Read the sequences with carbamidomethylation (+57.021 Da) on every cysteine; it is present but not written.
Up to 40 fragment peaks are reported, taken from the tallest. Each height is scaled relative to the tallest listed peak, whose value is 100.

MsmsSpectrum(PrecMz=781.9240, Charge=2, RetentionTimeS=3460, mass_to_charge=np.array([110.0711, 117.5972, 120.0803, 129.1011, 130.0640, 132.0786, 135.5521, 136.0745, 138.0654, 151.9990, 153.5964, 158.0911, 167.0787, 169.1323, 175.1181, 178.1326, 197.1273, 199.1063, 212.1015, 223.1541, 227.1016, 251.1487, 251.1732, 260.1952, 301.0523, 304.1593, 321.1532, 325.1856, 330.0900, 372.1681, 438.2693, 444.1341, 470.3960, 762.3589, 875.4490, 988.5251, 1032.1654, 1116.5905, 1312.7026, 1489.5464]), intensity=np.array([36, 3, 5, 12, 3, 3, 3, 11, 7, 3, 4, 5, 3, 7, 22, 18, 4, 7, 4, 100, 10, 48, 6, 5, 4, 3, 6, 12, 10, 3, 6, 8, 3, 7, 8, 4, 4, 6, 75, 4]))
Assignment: HIPVQIISLEEER (confident, 99%)
Monoisotopic mass: 1561.8464 Da; Error: -8.3 ppm; Backbone bonds with an ion: 7 of 12; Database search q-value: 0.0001; Protein match: histidine kinase (NITMOv2_2703, A0A0K2GE31); Protein positions: 1784-1796; Neutral mass: 1561.833 Da
Ion assignments: 110.0711 (immonium H), 158.0911 (y1-NH3), 169.1323 (internal PV-CO), 175.1181 (y1), 197.1273 (internal PV), 223.1541 (a2), 251.1487 (b2), 304.1593 (y2), 325.1856 (internal PVQ), 438.2693 (internal IPVQ), 762.3589 (y6), 875.4490 (y7), 988.5251 (y8), 1116.5905 (y9), 1312.7026 (y11)

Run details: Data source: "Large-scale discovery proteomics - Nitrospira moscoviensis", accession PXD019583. The biological material was derived from Nitrospira moscoviensis. Conditions of this sample: run type: fraction series; strain: M-1; genome: NZ_CP011801.1; material: cells; medium: NOB mineral salts medium with nitrite; setting: membrane bioreactor, steady state; extract: soluble protein fraction, high pH reversed-phase fractionated; fraction: high pH fraction 4. Cleavage enzyme: trypsin. Acquisition was done on Q Exactive.